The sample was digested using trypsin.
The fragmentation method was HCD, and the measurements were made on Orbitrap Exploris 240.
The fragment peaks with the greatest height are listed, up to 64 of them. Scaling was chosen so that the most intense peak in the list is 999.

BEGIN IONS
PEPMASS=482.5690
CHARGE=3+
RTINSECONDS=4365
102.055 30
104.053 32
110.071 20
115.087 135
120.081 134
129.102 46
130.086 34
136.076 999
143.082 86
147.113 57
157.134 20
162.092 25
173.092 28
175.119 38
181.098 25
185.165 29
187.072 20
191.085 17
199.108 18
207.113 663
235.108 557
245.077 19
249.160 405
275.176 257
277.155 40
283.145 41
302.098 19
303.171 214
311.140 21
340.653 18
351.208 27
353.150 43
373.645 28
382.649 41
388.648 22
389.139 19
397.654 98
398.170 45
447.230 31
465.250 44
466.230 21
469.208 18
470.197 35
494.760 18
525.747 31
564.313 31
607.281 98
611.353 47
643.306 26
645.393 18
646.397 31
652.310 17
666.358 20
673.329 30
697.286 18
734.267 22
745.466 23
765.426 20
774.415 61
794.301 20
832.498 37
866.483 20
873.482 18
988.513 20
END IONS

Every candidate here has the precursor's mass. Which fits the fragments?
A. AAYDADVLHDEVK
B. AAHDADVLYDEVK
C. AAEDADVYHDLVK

C, peptide AAEDADVYHDLVK.

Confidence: confident, 99%
Peak identities:
136.08  imm. Y
115.09  a2
143.08  b2
774.42  y6
147.11  y1
611.35  y5
129.10  y1-H2O
465.25  int. HDLV
130.09  y1-NH3
102.06  imm. E
643.31  y11-H2O++
988.51  y8
110.07  imm. H
302.10  int. DAD
873.48  y7
494.76  y8++
652.31  y11++